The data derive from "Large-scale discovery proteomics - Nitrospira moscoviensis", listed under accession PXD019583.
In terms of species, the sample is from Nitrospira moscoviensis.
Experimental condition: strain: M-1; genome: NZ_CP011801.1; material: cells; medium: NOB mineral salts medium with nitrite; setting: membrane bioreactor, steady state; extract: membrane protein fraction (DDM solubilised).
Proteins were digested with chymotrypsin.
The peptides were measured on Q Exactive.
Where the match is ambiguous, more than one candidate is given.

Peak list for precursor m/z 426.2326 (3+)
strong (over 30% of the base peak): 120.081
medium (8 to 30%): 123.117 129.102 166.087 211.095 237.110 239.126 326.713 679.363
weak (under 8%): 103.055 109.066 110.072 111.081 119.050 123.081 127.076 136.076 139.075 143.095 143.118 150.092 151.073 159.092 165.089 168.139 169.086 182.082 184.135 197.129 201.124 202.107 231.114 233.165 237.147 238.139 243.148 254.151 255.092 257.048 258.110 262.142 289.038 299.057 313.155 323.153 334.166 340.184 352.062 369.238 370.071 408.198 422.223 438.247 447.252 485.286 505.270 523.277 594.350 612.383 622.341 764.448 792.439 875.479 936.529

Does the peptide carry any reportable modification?
No.

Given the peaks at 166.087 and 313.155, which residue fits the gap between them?
A residue mass of 147.068, that of phenylalanine (F), matches the observed gap of 147.068.

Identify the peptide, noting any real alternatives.
- RHGATVGLTAFF (0.99)

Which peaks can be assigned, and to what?
120.081 imm F, 166.087 y1, 679.363 b7, 438.247 b9-H2O^2, 340.184 b7^2, 139.075 b2-NH3^2, 622.341 b6, 523.277 b5, 313.155 y2, 110.072 imm H, 875.479 b9-H2O, 792.439 b8, 201.124 int TV, 764.448 a8, 334.166 b3-NH3, 447.252 b9^2, 594.350 a6, 505.270 b5-H2O, 262.142 b5^2, 422.223 b4